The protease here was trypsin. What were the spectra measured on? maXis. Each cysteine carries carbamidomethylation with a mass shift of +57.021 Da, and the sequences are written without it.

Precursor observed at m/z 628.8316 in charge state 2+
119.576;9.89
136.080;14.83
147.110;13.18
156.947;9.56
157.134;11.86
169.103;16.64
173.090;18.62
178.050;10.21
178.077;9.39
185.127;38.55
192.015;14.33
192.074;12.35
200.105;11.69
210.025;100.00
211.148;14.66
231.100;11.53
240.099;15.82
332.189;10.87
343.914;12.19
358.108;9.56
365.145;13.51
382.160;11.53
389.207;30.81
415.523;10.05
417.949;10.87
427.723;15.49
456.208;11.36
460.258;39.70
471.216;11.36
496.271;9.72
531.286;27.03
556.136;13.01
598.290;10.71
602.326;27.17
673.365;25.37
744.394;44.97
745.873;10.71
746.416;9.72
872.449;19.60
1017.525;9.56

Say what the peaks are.
147.110,y1+
332.189,y4+
389.207,y5+
460.258,y6+
531.286,y7+
602.326,y8+
673.365,y9+
744.394,y10+
872.449,y11+
185.127,b2+
157.134,a2+

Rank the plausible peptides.
LAAEQAAAAAGGGAK
Confidence in the match: 99%
Runners-up: none

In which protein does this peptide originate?
Uncharacterized protein (CHLRE_08g370601v5, A0A2K3DH93), residues 819 to 833.

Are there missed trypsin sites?
Zero missed sites.